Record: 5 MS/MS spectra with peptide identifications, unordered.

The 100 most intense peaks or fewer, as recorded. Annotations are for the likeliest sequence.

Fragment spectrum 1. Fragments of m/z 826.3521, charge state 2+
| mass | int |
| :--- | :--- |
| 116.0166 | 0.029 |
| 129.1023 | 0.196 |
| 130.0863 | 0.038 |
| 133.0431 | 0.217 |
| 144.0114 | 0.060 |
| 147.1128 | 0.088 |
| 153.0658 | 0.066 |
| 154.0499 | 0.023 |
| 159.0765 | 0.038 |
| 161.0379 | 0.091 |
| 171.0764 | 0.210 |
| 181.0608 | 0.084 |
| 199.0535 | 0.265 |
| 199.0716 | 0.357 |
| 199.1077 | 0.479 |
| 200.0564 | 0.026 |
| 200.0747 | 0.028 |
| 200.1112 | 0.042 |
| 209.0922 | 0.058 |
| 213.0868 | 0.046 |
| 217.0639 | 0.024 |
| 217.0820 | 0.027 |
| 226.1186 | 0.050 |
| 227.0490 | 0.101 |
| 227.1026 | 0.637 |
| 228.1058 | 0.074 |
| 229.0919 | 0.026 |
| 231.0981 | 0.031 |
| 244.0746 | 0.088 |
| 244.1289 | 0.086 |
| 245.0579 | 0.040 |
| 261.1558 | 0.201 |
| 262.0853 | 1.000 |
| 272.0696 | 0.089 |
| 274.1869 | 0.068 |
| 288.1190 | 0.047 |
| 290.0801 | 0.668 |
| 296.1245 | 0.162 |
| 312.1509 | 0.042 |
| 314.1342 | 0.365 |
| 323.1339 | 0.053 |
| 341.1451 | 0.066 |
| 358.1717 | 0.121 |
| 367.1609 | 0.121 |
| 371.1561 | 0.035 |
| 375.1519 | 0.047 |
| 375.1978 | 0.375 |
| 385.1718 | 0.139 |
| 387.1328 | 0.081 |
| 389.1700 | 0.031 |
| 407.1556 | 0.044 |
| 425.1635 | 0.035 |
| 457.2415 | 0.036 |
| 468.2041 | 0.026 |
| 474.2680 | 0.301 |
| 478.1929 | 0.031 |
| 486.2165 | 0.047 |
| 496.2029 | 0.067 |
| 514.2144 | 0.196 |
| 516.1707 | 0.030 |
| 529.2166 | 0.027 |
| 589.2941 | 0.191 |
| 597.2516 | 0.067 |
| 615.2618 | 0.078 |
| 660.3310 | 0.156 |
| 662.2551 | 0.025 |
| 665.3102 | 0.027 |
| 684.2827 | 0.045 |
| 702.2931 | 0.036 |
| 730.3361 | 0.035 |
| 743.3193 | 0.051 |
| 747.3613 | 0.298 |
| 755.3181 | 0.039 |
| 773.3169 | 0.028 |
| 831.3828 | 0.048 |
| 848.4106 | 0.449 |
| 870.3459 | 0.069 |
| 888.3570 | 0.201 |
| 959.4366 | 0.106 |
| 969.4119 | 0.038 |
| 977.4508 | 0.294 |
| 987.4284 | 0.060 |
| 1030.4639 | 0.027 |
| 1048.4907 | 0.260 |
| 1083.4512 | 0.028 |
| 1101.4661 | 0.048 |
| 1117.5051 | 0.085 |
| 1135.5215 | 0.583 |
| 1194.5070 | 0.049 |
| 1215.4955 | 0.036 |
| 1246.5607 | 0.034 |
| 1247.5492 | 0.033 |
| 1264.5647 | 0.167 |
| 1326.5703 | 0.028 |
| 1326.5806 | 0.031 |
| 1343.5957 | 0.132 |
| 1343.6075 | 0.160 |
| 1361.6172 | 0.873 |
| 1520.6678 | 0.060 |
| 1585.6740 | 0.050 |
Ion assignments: 147.11 -> y_1; 261.16 -> y_2; 375.20 -> y_3; 474.27 -> y_4; 589.29 -> y_5; 660.33 -> y_6; 747.36 -> y_7; 848.41 -> y_8; 977.45 -> y_9; 1048.49 -> y_10; 1135.52 -> y_11; 1264.56 -> y_12; 1361.62 -> y_13; 290.08 -> b_2; 387.13 -> b_3; 516.17 -> b_4; 129.10 -> y_1-18; 130.09 -> y_1-17; 244.13 -> y_2-17; 358.17 -> y_3-17; 457.24 -> y_4-17; 730.34 -> y_7-17; 831.38 -> y_8-17; 959.44 -> y_9-18; 1117.51 -> y_11-18; 1246.56 -> y_12-18; 1343.61 -> y_13-18; 272.07 -> b_2-18; 133.04 -> a_1; 262.09 -> a_2; 159.08 -> internal SA; 199.07 -> internal ES-18; 199.11 -> internal EP-28; 209.09 -> internal EP-18; 213.09 -> internal ET-18; 217.08 -> internal ES; 227.10 -> internal EP; 229.09 -> internal NN; 231.10 -> internal ET; 288.12 -> internal ESA; 296.12 -> internal PES-18; 314.13 -> internal PES; 375.15 -> internal TSAD; 385.17 -> internal PESA; 514.21 -> internal PESAE; 615.26 -> internal PESAET; 200.07 -> internal ES-18 iso1; 200.11 -> internal EP-28 iso1; 228.11 -> internal EP iso1
Rank 1: C(+57.02)EPESAETSADVNNK via the M+1 peak
Match confidence: 99%
Alternatives: none found
Chemical formula: C64H103N19O30S

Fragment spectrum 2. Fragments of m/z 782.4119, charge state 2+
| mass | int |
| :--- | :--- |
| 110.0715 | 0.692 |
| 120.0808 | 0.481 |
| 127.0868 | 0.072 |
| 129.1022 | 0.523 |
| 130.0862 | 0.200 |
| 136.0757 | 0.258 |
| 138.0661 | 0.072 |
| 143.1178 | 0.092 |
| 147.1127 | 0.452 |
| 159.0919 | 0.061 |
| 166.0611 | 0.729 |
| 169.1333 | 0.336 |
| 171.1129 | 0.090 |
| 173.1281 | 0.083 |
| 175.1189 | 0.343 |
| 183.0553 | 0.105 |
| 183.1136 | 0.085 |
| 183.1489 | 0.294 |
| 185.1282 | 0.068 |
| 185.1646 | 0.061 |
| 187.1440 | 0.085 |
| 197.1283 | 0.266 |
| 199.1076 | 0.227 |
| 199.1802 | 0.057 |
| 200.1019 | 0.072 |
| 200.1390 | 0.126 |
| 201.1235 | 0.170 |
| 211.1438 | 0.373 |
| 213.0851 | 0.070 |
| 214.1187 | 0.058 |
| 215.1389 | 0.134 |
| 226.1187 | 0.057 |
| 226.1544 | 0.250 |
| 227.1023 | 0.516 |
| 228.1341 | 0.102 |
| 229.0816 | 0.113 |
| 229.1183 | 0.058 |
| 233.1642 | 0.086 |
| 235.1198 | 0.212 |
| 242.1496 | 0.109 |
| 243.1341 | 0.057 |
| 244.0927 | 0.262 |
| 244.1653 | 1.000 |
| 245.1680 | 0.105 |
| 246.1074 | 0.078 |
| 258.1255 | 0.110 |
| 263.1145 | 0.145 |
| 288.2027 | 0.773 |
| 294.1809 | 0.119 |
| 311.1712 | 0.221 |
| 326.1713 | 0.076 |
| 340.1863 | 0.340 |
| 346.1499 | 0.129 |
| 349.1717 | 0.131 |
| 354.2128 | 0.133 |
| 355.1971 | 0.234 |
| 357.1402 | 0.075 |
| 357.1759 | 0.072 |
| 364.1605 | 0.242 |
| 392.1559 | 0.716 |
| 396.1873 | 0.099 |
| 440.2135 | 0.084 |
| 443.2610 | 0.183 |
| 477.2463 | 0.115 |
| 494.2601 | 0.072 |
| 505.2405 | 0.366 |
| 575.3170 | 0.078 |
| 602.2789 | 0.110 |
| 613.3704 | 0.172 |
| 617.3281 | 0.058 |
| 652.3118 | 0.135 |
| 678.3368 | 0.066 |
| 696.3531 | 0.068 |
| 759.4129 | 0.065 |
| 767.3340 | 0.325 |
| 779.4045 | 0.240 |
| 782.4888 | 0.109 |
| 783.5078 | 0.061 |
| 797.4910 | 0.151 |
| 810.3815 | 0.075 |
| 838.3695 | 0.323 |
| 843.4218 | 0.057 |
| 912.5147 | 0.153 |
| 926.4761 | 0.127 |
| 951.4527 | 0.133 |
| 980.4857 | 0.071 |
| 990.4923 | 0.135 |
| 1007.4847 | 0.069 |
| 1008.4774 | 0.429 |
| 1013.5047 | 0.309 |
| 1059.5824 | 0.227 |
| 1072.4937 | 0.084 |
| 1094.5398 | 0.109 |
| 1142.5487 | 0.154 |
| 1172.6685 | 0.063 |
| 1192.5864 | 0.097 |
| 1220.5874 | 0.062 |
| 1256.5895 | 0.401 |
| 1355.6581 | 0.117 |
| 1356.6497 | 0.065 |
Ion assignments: 147.11 -> y_1; 244.17 -> y_2; 443.26 -> y_4; 613.37 -> y_6; 797.49 -> y_8; 912.51 -> y_9; 1059.58 -> y_10; 1172.67 -> y_11; 166.06 -> b_1; 263.11 -> b_2; 392.16 -> b_3; 505.24 -> b_4; 652.31 -> b_5; 767.33 -> b_6; 838.37 -> b_7; 951.45 -> b_8; 1008.48 -> b_9; 129.10 -> y_1-18; 130.09 -> y_1-17; 226.15 -> y_2-18; 354.21 -> y_3-18; 355.20 -> y_3-17; 138.07 -> a_1; 235.12 -> a_2; 364.16 -> a_3; 477.25 -> a_4; 810.38 -> a_7; 980.49 -> a_9; 143.12 -> internal LG-28; 171.11 -> internal LG; 185.13 -> internal AL; 199.11 -> internal PE-28; 200.10 -> internal AQ; 215.14 -> internal EL-28; 226.12 -> internal QP; 227.10 -> internal PE; 242.15 -> internal ALG; 243.13 -> internal EL; 340.19 -> internal PEL; 357.18 -> internal DALG; 602.28 -> internal PELFD; 110.07 -> Imm-H; 120.08 -> Imm-F; 245.17 -> y_2 iso1
Rank 1: (+27.99)-HPELFDALGIAQPK
Match confidence: 85%
Alternatives: other 15%
Chemical formula: C72H110N18O21

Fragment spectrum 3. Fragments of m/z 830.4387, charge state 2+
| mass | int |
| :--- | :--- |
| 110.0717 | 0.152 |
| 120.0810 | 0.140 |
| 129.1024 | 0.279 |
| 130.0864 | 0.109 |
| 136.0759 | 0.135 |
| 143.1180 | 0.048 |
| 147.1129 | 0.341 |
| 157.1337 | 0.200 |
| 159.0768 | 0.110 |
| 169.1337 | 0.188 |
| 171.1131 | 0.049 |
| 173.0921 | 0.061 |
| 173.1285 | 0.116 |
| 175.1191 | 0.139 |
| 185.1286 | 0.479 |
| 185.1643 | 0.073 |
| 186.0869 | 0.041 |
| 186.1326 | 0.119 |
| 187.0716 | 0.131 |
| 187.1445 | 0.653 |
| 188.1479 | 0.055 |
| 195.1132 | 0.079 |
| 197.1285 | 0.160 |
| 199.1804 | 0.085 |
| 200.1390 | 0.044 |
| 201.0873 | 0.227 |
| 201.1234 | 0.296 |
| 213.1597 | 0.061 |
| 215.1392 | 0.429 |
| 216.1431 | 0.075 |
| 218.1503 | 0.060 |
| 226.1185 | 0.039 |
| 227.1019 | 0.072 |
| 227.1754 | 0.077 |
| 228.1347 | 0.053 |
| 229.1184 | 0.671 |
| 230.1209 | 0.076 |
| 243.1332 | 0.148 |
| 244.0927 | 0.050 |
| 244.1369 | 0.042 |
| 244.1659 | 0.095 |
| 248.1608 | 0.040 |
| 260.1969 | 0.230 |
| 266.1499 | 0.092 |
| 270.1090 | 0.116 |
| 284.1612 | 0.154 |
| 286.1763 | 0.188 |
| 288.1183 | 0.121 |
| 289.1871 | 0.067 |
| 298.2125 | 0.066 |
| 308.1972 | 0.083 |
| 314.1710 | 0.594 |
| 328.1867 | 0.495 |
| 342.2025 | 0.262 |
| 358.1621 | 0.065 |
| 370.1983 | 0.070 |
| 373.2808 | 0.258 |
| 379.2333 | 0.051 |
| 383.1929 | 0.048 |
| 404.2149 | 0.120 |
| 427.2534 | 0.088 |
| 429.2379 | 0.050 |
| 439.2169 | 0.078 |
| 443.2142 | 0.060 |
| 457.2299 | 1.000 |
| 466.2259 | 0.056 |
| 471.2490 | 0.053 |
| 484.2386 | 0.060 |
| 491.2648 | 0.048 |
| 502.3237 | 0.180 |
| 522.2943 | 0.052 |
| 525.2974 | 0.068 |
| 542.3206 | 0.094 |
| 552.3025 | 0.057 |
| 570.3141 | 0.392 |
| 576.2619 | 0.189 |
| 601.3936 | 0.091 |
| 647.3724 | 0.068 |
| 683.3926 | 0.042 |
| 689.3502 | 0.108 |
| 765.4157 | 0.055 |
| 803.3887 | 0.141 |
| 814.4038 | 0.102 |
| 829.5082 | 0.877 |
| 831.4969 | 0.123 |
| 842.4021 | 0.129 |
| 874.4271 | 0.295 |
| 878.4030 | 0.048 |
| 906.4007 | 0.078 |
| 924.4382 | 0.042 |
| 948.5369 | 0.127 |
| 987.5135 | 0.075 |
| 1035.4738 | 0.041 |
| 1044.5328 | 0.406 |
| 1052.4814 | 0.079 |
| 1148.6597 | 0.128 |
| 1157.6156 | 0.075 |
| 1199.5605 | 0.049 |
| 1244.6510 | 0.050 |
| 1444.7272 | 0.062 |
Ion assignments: 147.11 -> y_1; 218.15 -> y_2; 289.19 -> y_3; 404.21 -> y_4; 576.26 -> y_6; 689.35 -> y_7; 803.39 -> y_8; 874.43 -> y_9; 987.51 -> y_10; 1044.53 -> y_11; 1157.62 -> y_12; 1244.65 -> y_13; 1444.73 -> y_15; 215.14 -> b_2; 286.18 -> b_3; 129.10 -> y_1-18; 130.09 -> y_1-17; 200.14 -> y_2-18; 201.12 -> y_2-17; 197.13 -> b_2-18; 484.24 -> b_5-18; 187.14 -> a_2; 270.11 -> internal AES-18; 288.12 -> internal AES; 314.17 -> internal IAE; 188.15 -> a_2 iso1; 216.14 -> b_2 iso1
Rank 1: TIAESIGIANLGDDAAK via the M+1 peak
Match confidence: 99%
Alternatives: none found
Chemical formula: C70H119N19O27

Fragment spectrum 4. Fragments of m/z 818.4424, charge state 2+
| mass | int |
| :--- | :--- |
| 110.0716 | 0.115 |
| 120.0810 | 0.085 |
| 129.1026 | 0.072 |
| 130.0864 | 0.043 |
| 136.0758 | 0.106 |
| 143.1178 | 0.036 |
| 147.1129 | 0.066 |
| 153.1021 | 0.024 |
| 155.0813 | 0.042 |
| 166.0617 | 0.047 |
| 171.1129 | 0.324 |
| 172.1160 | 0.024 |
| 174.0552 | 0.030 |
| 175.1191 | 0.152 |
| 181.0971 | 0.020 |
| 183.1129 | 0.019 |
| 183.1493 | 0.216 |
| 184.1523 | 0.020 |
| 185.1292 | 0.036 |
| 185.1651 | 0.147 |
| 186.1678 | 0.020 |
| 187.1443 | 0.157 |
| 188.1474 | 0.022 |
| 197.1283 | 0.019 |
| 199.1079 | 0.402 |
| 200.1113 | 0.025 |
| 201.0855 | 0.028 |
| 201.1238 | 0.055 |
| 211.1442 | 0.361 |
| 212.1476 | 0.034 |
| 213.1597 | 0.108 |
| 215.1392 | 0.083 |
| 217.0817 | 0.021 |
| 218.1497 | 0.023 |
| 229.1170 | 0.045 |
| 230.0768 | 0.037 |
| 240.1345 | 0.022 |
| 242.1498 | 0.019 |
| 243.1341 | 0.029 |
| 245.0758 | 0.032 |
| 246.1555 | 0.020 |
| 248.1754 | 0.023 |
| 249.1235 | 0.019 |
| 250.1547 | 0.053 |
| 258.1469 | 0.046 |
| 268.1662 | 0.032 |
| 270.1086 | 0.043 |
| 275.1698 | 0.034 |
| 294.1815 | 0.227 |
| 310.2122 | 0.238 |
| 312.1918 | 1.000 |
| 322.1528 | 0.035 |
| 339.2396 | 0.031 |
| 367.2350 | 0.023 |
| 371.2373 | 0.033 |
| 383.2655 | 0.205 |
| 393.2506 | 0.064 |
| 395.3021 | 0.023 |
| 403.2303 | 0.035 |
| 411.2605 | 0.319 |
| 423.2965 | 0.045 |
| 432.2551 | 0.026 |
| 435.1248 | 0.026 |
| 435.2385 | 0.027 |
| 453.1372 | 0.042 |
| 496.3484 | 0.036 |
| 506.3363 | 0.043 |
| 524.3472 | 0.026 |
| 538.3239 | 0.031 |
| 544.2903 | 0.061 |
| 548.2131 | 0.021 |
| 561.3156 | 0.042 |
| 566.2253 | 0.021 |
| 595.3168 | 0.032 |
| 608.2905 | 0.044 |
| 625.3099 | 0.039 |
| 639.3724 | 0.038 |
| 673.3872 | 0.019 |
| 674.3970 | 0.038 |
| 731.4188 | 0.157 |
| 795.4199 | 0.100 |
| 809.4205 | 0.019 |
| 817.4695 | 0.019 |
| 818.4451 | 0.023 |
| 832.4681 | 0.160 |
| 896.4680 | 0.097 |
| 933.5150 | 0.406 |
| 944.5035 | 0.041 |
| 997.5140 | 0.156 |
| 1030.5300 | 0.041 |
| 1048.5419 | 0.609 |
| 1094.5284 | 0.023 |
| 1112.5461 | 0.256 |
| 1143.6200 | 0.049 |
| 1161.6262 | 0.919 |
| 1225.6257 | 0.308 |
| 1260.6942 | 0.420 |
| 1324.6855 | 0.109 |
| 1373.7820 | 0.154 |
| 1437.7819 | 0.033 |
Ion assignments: 175.12 -> y_1; 322.15 -> y_2; 435.24 -> y_3; 625.31 -> y_4; 795.42 -> y_6; 896.47 -> y_7; 997.51 -> y_8; 1112.55 -> y_9; 1225.63 -> y_10; 1324.69 -> y_11; 1437.78 -> y_12; 199.11 -> b_2; 312.19 -> b_3; 411.26 -> b_4; 524.35 -> b_5; 639.37 -> b_6; 371.24 -> y_3-64; 561.32 -> y_4-64; 608.29 -> y_4-17; 674.40 -> y_5-64; 731.42 -> y_6-64; 832.47 -> y_7-64; 933.52 -> y_8-64; 1048.54 -> y_9-64; 1094.53 -> y_9-18; 1161.63 -> y_10-64; 1260.69 -> y_11-64; 1373.78 -> y_12-64; 181.10 -> b_2-18; 294.18 -> b_3-18; 393.25 -> b_4-18; 506.34 -> b_5-18; 171.11 -> a_2; 383.27 -> a_4; 496.35 -> a_5; 818.45 -> precursor^2; 310.21 -> internal PLV; 423.30 -> internal PLVL; 538.32 -> internal PLVLD; 172.12 -> a_2 iso1; 200.11 -> b_2 iso1
Rank 1: TPLVLDTTGLW(+3.99)LM(+15.99)R
Match confidence: 90%
Alternatives: none found
Chemical formula: C73H122N18O22S

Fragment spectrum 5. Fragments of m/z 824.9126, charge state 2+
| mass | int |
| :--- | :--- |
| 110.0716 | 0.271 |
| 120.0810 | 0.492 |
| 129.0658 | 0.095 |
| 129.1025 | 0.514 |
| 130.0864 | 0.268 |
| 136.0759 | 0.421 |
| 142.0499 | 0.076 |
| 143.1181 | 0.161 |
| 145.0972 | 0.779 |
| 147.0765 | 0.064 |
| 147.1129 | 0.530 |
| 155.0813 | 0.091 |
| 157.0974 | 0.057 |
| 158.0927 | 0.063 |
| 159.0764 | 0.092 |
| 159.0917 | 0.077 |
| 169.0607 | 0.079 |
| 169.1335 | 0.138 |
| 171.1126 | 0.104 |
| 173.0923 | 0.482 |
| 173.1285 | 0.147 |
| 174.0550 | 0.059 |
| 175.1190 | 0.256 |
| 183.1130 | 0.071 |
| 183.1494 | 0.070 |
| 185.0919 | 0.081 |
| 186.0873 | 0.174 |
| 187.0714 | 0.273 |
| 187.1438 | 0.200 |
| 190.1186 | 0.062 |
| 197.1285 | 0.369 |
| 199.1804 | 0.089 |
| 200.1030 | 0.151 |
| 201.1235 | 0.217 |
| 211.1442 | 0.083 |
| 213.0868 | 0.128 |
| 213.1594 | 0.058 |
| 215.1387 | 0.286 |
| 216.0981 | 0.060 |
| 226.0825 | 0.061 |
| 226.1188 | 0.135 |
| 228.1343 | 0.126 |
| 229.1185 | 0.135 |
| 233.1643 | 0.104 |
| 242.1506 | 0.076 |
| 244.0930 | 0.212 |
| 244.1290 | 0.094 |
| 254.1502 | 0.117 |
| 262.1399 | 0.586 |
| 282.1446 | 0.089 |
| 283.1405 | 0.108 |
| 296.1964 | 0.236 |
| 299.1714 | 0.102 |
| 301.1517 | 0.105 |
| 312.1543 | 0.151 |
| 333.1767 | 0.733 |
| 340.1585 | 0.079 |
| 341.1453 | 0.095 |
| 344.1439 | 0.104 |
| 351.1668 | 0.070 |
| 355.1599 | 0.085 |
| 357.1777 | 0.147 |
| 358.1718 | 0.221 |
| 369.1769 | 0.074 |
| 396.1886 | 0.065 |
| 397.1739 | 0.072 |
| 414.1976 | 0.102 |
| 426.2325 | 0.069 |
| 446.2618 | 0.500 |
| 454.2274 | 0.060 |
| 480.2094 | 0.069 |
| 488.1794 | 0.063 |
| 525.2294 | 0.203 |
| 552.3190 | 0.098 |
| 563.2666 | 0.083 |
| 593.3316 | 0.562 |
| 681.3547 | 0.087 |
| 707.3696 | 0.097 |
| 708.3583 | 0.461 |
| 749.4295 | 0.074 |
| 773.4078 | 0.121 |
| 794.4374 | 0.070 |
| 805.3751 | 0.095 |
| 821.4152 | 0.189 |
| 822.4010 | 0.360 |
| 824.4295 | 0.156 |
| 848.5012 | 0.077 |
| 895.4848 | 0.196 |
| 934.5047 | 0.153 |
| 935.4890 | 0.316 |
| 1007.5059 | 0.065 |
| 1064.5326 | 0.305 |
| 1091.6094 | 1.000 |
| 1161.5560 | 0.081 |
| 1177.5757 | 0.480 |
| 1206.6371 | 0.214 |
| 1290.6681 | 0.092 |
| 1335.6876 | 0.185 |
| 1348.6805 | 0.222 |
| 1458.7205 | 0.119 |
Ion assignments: 147.11 -> y_1; 262.14 -> y_2; 333.18 -> y_3; 446.26 -> y_4; 593.33 -> y_5; 708.36 -> y_6; 822.40 -> y_7; 935.49 -> y_8; 1064.53 -> y_9; 1348.68 -> y_12; 173.09 -> b_2; 301.15 -> b_3; 358.17 -> b_4; 129.10 -> y_1-18; 130.09 -> y_1-17; 244.13 -> y_2-18; 805.38 -> y_7-17; 1161.56 -> y_10-17; 1458.72 -> y_13-18; 155.08 -> b_2-18; 283.14 -> b_3-18; 340.16 -> b_4-18; 341.15 -> b_4-17; 454.23 -> b_5-17; 145.10 -> a_2; 143.12 -> internal GL-28; 158.09 -> internal QG-28; 159.08 -> internal AD-28; 171.11 -> internal GL; 186.09 -> internal QG; 187.07 -> internal AD; 200.10 -> internal AQ; 216.10 -> internal NE-28; 226.08 -> internal NE-18; 228.13 -> internal LN; 244.09 -> internal NE; 299.17 -> internal QGL; 357.18 -> internal LNE; 414.20 -> internal GLNE; 120.08 -> Imm-F
Rank 1: TAQGLNELNN(+0.98)FLADK
Match confidence: 90%
Alternatives: TAQGLNELN(+0.98)NFLADK 10%
These differ only in where the modification sits.
Chemical formula: C71H113N19O26
Protein match: Elongation factor 1-beta' (LOC118271654, A0A2H1WH12)
Position in protein: 8-22

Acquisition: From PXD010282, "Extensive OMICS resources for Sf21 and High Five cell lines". The study's record names Spodoptera frugiperda and Trichoplusia ni. Proteolytic enzyme: trypsin. Note that fragments of known charge are reported as if singly charged.